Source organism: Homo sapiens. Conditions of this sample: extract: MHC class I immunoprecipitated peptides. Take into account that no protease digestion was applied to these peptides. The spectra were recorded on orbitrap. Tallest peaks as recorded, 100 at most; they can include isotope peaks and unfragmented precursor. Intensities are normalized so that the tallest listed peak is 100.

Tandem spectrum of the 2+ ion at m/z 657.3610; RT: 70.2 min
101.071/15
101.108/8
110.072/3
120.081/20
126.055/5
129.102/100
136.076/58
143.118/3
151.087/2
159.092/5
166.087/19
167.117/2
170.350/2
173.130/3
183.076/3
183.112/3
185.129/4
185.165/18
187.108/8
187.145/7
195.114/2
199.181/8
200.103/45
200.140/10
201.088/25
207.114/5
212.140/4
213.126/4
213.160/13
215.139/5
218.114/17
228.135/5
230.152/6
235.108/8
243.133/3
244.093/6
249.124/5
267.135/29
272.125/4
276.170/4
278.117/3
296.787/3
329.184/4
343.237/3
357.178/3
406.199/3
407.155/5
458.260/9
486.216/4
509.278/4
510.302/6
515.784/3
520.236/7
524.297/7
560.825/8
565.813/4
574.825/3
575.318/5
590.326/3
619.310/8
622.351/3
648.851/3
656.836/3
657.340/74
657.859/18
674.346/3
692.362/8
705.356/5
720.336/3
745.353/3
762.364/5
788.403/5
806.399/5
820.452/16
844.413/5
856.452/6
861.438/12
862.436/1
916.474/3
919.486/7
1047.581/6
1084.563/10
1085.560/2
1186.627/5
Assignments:
a1	101.108
immonium F	120.081
y1	166.087
b2-18	212.140
b2-17	213.126
b2	230.152
y2-18	249.124
y2	267.135
internal NLT	329.184
b3	343.237
b4	458.260
b9-17^2+	515.784
b9^2+	524.297
b10-18^2+	565.813
b10^2+	574.825
y5	622.351
parent-17^2+	648.851
b6-18	674.346
b6	692.362
b7	820.452
y7	856.452
b8-18	916.474
b9	1047.581
y9	1084.563
y9 isotope	1085.560
Matches:
  KTLDSFKNLTF (0.99)
Calculated monoisotopic mass: 1312.7027 Da | Matched intensity: 23% | Protein match: Girdin (CCDC88A, Q3V6T2) | Residues: 677-687 | Order not fixed by the main ion series: K1-T2, S5-F6, N8-L9